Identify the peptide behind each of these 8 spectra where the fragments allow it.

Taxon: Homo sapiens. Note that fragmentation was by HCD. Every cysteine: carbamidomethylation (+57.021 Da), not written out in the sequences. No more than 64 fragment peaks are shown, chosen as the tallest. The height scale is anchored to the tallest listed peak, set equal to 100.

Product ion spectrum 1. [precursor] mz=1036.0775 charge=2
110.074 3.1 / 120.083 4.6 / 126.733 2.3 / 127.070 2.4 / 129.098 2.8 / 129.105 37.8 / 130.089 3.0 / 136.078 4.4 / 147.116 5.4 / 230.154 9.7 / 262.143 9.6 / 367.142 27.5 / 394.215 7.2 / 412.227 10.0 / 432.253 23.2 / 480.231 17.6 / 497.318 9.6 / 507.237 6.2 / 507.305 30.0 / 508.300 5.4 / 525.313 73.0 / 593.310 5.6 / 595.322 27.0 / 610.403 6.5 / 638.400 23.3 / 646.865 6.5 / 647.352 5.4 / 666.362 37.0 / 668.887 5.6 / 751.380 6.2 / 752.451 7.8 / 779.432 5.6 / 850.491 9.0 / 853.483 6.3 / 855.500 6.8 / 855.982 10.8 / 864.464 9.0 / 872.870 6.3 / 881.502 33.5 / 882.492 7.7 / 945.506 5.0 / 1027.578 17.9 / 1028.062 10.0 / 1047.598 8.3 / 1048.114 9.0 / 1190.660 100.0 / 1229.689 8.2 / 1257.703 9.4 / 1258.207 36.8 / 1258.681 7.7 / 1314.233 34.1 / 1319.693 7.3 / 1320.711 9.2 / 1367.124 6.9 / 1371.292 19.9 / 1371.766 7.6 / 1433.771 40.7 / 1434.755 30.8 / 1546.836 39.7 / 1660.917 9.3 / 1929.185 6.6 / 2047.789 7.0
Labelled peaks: 147.116 = y1 | 262.143 = y2 | 432.253 = y4 | 595.322 = y5 | 666.362 = y6 | 779.432 = y7 | 850.491 = y8 | 1190.660 = y12 | 1319.693 = y13 | 1433.771 = y14 | 1546.836 = y15 | 646.865 = b12++ | 129.105 = y1-H2O | 130.089 = y1-NH3 | 1027.578 = prec-NH3++ | 412.227 = int PTAAA | 525.313 = int PTAAAI | 136.078 = imm(Y)
Match: (carb)-VLRIINEPTAAAIAYGLDK
Reliability: 90%
Runners-up: none in contention

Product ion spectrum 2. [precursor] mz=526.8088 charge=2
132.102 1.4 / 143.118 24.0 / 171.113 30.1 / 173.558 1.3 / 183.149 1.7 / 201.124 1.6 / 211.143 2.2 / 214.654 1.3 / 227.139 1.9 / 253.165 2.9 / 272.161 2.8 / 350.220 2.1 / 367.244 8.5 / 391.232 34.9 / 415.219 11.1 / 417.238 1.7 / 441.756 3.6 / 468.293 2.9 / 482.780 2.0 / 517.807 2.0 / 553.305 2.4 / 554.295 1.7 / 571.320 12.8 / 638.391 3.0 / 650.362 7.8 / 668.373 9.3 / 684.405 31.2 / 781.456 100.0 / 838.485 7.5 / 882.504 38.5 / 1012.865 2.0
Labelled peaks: 132.102 = y1 | 415.219 = y4 | 571.320 = y5 | 684.405 = y6 | 781.456 = y7 | 391.232 = y7++ | 882.504 = y8 | 441.756 = y8++ | 171.113 = b2 | 272.161 = b3 | 553.305 = y5-H2O | 554.295 = y5-NH3 | 482.780 = y9-NH3++ | 143.118 = a2 | 517.807 = prec-H2O++ | 183.149 = int PL-CO | 201.124 = int VT | 211.143 = int PL | 367.244 = int PLR | 468.293 = int TPLR | 650.362 = int PLRPGE
Match: AVTPLRPGEL
Reliability: 99%
Runners-up: none in contention

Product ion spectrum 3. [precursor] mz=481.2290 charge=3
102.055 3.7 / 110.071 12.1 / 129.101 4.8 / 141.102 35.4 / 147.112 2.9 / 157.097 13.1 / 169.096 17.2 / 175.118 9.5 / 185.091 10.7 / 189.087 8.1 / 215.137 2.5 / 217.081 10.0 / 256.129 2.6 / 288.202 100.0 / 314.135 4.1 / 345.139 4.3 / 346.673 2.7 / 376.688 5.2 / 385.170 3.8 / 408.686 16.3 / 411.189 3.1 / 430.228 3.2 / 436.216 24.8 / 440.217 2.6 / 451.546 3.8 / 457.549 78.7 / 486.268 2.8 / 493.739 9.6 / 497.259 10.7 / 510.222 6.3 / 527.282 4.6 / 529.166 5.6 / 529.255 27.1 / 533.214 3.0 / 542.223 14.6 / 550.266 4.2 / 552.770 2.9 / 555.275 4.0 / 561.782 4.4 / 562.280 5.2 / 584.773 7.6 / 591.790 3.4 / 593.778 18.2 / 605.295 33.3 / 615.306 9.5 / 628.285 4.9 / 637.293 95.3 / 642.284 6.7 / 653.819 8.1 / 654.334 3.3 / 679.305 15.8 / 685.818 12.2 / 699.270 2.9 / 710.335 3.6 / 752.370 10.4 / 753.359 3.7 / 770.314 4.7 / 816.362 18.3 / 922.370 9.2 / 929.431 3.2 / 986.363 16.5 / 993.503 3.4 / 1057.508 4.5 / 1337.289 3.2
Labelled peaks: 175.118 = y1 | 288.202 = y2 | 550.266 = y4 | 679.305 = y5 | 816.362 = y6 | 408.686 = y6++ | 493.739 = y8++ | 1057.508 = y9 | 529.255 = y9++ | 593.778 = y10++ | 637.293 = y11++ | 685.818 = y12++ | 457.549 = y12+++ | 169.096 = b2 | 256.129 = b3 | 385.170 = b4 | 486.268 = y4-CH4SO | 615.306 = y5-CH4SO | 752.370 = y6-CH4SO | 376.688 = y6-CH4SO++ | 993.503 = y9-CH4SO | 497.259 = y9-CH4SO++ | 561.782 = y10-CH4SO++ | 584.773 = y10-H2O++ | 605.295 = y11-CH4SO++ | 628.285 = y11-H2O++ | 653.819 = y12-CH4SO++ | 141.102 = a2 | 157.097 = int PS-CO | 185.091 = int PS | 189.087 = int SE-CO | 217.081 = int SE | 314.135 = int PSE | 345.139 = int SEAG | 529.166 = int HEM(ox)D | 555.275 = int PSEAGL | 102.055 = imm(E) | 110.071 = imm(H) | 562.280 = y10-CH4SO++ isotope
Match: APSEAGLHEM(ox)DIR
Reliability: 99%
Runners-up: none in contention

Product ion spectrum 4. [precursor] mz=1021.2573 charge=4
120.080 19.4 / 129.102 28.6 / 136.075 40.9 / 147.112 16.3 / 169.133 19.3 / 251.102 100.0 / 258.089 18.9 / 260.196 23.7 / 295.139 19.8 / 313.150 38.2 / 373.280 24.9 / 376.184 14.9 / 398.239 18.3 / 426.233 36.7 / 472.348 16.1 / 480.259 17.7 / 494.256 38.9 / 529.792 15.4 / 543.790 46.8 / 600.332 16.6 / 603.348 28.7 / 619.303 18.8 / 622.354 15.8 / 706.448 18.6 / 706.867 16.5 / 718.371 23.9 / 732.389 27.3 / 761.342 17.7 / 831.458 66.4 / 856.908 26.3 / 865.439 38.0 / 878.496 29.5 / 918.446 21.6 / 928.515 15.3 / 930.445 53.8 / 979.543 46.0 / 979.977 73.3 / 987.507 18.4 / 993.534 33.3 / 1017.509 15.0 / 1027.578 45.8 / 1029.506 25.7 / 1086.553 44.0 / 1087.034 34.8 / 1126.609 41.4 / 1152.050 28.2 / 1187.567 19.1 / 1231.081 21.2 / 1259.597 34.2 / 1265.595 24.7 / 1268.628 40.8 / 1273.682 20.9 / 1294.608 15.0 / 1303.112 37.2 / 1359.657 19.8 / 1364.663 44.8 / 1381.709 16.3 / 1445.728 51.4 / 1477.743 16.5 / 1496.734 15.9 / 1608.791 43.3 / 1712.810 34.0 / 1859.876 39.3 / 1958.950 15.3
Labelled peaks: 718.371 = y6 | 865.439 = y7 | 993.534 = y8 | 1381.709 = y11 | 1496.734 = y12 | 1712.810 = y14 | 856.908 = y14++ | 1859.876 = y15 | 930.445 = y15++ | 1958.950 = y16 | 979.977 = y16++ | 1029.506 = y17++ | 1152.050 = y19++ | 1187.567 = y20++ | 1231.081 = y21++ | 1259.597 = y22++ | 1303.112 = y23++ | 1359.657 = y24++ | 1268.628 = y33+++ | 918.446 = b7 | 1265.595 = b10 | 1364.663 = b11 | 1477.743 = b12 | 1294.608 = y23-NH3++ | 251.102 = a2 | 258.089 = int PC | 120.080 = imm(F) | 136.075 = imm(Y)
Match: DYPCLLRPSYVLSGSAMNVVFSEDEMKKFLEEATR
Reliability: 99%
Runners-up: none in contention

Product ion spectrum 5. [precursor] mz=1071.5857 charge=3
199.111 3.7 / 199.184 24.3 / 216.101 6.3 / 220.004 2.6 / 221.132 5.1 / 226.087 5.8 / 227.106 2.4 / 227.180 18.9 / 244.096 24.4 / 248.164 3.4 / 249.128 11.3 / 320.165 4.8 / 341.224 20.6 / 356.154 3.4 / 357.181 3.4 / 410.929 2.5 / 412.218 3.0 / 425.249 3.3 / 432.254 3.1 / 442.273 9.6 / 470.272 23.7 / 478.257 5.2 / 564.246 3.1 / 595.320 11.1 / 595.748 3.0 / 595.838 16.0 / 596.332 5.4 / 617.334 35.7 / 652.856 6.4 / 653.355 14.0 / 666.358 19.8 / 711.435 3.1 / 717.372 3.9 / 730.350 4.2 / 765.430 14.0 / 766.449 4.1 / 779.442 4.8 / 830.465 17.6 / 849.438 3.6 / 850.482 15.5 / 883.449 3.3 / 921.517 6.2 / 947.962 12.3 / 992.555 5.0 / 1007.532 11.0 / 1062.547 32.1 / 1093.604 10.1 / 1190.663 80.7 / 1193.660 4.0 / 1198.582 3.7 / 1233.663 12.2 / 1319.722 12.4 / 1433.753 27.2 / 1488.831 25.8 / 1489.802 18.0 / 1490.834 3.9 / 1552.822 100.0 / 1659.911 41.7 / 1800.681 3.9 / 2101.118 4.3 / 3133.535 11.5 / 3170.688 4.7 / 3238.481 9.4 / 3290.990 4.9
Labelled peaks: 432.254 = y4 | 595.320 = y5 | 666.358 = y6 | 779.442 = y7 | 850.482 = y8 | 921.517 = y9 | 992.555 = y10 | 1093.604 = y11 | 1190.663 = y12 | 595.838 = y12++ | 1433.753 = y14 | 717.372 = y14++ | 1659.911 = y16 | 830.465 = y16++ | 1490.834 = y29-H2O++ | 244.096 = int DAG | 341.224 = int IIN | 357.181 = int INE | 470.272 = int IINE
Match: (ac)-ATKDAGTITGLNVLRIINEPTAAAIAYGLDK
Reliability: 80%
Runners-up: ATK(ac)DAGTITGLNVLRIINEPTAAAIAYGLDK (5%)
The peaks do not settle the modification site.

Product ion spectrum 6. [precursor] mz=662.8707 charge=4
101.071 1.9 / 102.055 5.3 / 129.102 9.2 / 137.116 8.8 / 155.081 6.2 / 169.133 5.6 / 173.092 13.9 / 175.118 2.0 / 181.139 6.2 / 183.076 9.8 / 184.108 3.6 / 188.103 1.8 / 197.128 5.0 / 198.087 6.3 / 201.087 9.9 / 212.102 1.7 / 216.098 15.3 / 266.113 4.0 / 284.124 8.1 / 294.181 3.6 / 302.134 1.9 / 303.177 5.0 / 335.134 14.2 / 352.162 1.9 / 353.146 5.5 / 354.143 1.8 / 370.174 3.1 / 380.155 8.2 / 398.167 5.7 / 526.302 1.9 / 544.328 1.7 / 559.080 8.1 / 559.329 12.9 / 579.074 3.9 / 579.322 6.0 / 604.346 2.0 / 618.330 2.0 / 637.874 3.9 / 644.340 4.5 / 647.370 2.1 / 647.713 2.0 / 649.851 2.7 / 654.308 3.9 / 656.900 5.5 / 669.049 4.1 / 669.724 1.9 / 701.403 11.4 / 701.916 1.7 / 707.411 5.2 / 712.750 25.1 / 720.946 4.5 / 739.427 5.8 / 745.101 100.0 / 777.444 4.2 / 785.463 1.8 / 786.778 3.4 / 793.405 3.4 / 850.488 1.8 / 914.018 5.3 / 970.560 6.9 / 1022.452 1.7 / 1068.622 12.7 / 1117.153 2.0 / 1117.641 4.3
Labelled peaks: 544.328 = y9++ | 656.900 = y11++ | 720.946 = y12++ | 785.463 = y13++ | 914.018 = y15++ | 970.560 = y16++ | 647.370 = y16+++ | 1068.622 = y18++ | 712.750 = y18+++ | 1117.153 = y19++ | 745.101 = y19+++ | 201.087 = b2 | 302.134 = b3 | 183.076 = b2-H2O | 284.124 = b3-H2O | 398.167 = b4-H2O | 102.055 = a1 | 173.092 = a2 | 169.133 = int PV-CO | 184.108 = int NP-CO | 188.103 = int TN-CO | 197.128 = int PV | 198.087 = int TN-H2O | 212.102 = int NP | 216.098 = int TN | 294.181 = int PPV | 101.071 = imm(Q)
Match: EATNPPVIQEEKPKKKKKAQEDL
Reliability: 90%
Runners-up: none in contention

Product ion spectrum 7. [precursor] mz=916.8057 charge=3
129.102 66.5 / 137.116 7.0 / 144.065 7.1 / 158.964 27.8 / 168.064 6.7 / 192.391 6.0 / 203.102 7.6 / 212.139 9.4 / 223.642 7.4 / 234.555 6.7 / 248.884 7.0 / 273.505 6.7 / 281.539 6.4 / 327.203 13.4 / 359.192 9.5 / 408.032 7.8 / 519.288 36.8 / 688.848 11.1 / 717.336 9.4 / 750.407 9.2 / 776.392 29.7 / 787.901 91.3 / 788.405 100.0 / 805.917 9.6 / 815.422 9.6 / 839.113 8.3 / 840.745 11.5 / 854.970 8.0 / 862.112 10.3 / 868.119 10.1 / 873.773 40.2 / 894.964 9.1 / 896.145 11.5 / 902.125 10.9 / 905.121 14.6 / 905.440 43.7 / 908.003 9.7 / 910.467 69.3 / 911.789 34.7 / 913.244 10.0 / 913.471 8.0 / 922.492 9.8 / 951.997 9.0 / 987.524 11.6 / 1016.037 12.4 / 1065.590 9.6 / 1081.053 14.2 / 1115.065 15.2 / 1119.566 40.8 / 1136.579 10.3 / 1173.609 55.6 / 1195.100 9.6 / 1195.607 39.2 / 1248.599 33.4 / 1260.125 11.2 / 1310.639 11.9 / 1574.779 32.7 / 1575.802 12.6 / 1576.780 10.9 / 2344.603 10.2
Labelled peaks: 519.288 = y4 | 776.392 = y6 | 905.440 = y7 | 1119.566 = y9 | 1248.599 = y10 | 688.848 = y11++ | 1574.779 = y13 | 787.901 = y13++ | 894.964 = y15++ | 951.997 = y16++ | 1016.037 = y17++ | 1195.100 = y20++ | 873.773 = y22+++ | 359.192 = b3 | 717.336 = b6 | 1173.609 = b10 | 750.407 = b13++ | 1115.065 = b19++ | 212.139 = b2-H2O | 805.917 = b14-H2O++ | 913.471 = b16-NH3++ | 910.467 = prec-H2O+++ | 327.203 = int PTK | 788.405 = y13++ isotope | 1195.607 = y20++ isotope
Match: KTETQEKNTLPTKETIEQEKRSE isolated at M+1
Reliability: 90%
Runners-up: none in contention

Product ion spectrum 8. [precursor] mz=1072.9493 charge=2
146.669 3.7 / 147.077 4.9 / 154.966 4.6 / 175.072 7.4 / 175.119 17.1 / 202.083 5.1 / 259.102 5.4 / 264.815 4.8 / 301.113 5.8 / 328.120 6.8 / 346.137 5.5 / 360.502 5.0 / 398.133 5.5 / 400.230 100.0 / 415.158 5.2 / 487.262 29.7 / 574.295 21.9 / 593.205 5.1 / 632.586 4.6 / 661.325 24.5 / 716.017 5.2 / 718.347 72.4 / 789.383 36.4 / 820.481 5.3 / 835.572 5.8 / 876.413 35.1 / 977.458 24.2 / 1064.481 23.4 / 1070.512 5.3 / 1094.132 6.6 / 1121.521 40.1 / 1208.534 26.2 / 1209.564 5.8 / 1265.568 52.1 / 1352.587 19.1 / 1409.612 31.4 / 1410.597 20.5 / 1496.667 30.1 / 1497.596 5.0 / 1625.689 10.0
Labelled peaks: 175.119 = y1 | 400.230 = y4 | 487.262 = y5 | 574.295 = y6 | 661.325 = y7 | 718.347 = y8 | 789.383 = y9 | 876.413 = y10 | 977.458 = y11 | 1064.481 = y12 | 1121.521 = y13 | 1208.534 = y14 | 1265.568 = y15 | 1352.587 = y16 | 1409.612 = y17 | 1496.667 = y18 | 147.077 = int SS-CO | 175.072 = int SS | 202.083 = int NS | 259.102 = int SGN | 346.137 = int SGNS
Match: (ac)-SSGNSSSSGSGSGSTSAGSSSPGAR
Reliability: 99%
Runners-up: none in contention